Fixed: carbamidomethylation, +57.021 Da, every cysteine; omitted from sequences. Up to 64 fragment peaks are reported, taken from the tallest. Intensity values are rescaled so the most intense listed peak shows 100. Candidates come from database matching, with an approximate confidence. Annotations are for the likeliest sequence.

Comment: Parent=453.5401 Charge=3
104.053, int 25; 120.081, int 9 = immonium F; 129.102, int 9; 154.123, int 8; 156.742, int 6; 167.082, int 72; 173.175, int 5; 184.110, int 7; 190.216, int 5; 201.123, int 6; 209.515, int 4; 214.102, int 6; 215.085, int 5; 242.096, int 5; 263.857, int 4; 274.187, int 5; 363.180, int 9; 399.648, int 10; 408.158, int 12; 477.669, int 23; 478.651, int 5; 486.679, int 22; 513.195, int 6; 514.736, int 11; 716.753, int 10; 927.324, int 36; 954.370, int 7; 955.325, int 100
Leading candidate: YAQDFPDEFAR (0.60) or something unlisted (0.40)

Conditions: Sample details: material: cell pellet. The proteins underwent trypsin digestion. Spectra were acquired on Q Exactive.